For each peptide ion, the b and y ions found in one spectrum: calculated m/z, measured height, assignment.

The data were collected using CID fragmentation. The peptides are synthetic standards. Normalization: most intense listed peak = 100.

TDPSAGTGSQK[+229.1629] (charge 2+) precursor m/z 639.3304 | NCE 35
376.276	6	y1
401.167	1	b4
472.204	6	b5
504.334	3	y2
529.225	2	b6
531.293	100	y9^2+
588.807	3	y10^2+
591.366	10	y3
630.273	33	b7
648.388	7	y4
687.294	1	b8
749.435	4	y5
774.326	2	b9
806.457	15	y6
877.494	3	y7
902.385	4	b10

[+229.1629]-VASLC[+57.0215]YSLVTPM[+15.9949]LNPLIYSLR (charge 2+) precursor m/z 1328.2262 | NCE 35
400.276	5	b2
487.308	5	b3
538.298	7	y4
600.392	12	b4
651.382	5	y5
760.422	17	b5
861.519	20	y7
923.486	20	b6
975.562	12	y8
1010.518	34	b7
1088.646	5	y9
1123.602	41	b8
1128.592	2	y19^2+
1164.110	2	y20^2+
1222.670	100	b9
1235.682	5	y10
1332.734	5	y11
1420.771	2	b11
1433.782	37	y12
1532.850	20	y13
1567.806	2	b12
1645.935	7	y14
1680.890	2	b13
1732.967	10	y15
1794.933	2	b14
1896.030	2	y16

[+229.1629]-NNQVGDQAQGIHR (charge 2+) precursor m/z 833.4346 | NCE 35
344.213	6	b1
458.256	12	b2
462.736	3	y8^2+
482.283	3	y4
586.315	21	b3
610.342	3	y5
661.832	23	y12^2+
681.379	8	y6
685.383	12	b4
742.405	19	b5
746.379	14	b12^2+
809.438	88	y7
857.431	100	b6
924.465	10	y8
981.486	31	y9
985.490	4	b7
1056.527	4	b8
1080.554	10	y10
1184.586	8	b9
1208.613	5	y11
1241.607	10	b10
1322.656	10	y12
1354.691	12	b11
1491.750	14	b12

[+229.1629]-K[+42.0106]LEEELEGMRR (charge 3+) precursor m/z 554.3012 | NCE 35
175.119	17	y1
200.642	1	b1^2+
231.634	3	y3^2+
260.145	56	y4^2+
321.705	2	b3^2+
324.666	9	y5^2+
331.220	2	y2
381.208	100	y6^2+
386.226	5	b4^2+
400.276	27	b1
445.729	40	y7^2+
450.747	6	b5^2+
462.261	4	y3
507.289	2	b6^2+
510.251	67	y8^2+
513.360	39	b2
519.282	21	y4
571.811	3	b7^2+
574.772	5	y9^2+
600.321	2	b8^2+
631.314	49	y10^2+
642.402	58	b3
648.325	9	y5
743.892	40	b10^2+
761.409	4	y6
771.445	50	b4
890.451	1	y7
900.488	68	b5
1013.572	7	b6
1142.614	12	b7
1199.636	1	b8
1330.676	2	b9

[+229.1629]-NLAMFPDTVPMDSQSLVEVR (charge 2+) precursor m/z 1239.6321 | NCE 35
344.213	3	b1
457.297	23	b2
528.334	54	b3
615.382	3	y5
659.375	77	b4
702.414	3	y6
806.443	89	b5
903.496	17	b6
917.505	89	y8
1018.523	51	b7
1032.532	6	y9
1119.571	17	b8
1218.639	43	b9
1260.625	86	y11
1359.694	11	y12
1460.741	63	y13
1561.759	29	b12
1575.768	6	y14
1672.821	100	y15
1819.890	26	y16
1950.930	17	y17

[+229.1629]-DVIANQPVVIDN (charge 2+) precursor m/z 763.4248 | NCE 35
248.088	6	y2
345.197	1	b1
361.172	20	y3
444.266	4	b2
460.240	11	y4
557.350	23	b3
628.387	12	b4
656.361	61	y6
742.430	19	b5
784.420	9	y7
870.488	100	b6
898.463	10	y8
969.500	18	y9
1066.609	33	b8
1082.584	4	y10
1165.678	58	b9
1278.762	13	b10

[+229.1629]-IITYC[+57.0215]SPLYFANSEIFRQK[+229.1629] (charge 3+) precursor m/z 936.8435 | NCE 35
343.254	16	b1
376.276	7	y1
456.338	16	b2
460.798	7	y5^2+
504.334	5	y2
557.386	13	b3
568.835	3	y7^2+
625.856	4	y8^2+
660.435	5	y3
661.375	7	y9^2+
720.449	9	b4
734.909	9	y10^2+
807.504	7	y4
816.441	11	y11^2+
872.983	3	y12^2+
880.480	16	b5
920.588	5	y5
921.509	32	y13^2+
965.025	21	y14^2+
967.512	17	b6
1045.041	16	y15^2+
1049.630	5	y6
1126.572	19	y16^2+
1136.662	6	y7
1153.098	11	b17^2+
1177.096	44	y17^2+
1177.649	55	b8
1217.127	7	b18^2+
1233.638	100	y18^2+
1250.705	12	y8
1321.743	12	y9
1340.712	10	b9
1468.811	13	y10
1487.781	3	b10
1558.818	3	b11
1631.874	6	y11
1672.861	1	b12
1842.011	4	y13
1888.935	2	b14
1929.043	2	y14

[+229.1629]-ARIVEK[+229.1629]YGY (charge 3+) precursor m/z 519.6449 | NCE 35
182.081	18	y1
229.158	39	b2^2+
239.103	27	y2
285.700	11	b3^2+
301.207	11	b1
335.234	11	b4^2+
380.216	6	y4^2+
399.755	61	b5^2+
402.166	12	y3
444.737	8	y5^2+
457.308	6	b2
494.271	3	y6^2+
570.393	100	b3
578.384	23	b6^2+
628.864	9	y8^2+
659.916	20	b7^2+
669.461	6	b4
688.427	24	b8^2+
759.424	56	y4
798.503	18	b5
888.466	29	y5
987.535	12	y6
1100.619	9	y7

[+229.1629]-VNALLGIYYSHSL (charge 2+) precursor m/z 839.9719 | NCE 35
329.239	2	b1
356.193	4	y3
441.721	2	y7^2+
443.225	7	y4
514.319	6	b3
583.316	2	y10^2+
606.288	6	y5
627.403	11	b4
675.856	12	y12^2+
730.909	12	b11^2+
740.487	23	b5
769.352	16	y6
774.425	100	b12^2+
797.508	21	b6
882.436	4	y7
910.592	32	b7
939.457	7	y8
1052.541	6	y9
1073.656	21	b8
1165.625	2	y10
1236.662	18	y11
1323.751	20	b10
1350.705	2	y12

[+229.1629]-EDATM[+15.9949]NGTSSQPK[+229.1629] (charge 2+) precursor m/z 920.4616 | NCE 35
359.213	8	b1
376.276	8	y1
473.328	100	y2
474.240	77	b2
545.277	15	b3
646.325	15	b4
688.419	15	y4
775.451	23	y5
793.360	8	b5
876.499	23	y6
933.520	15	y7
1047.563	15	y8
1366.683	23	y11
1367.595	46	b11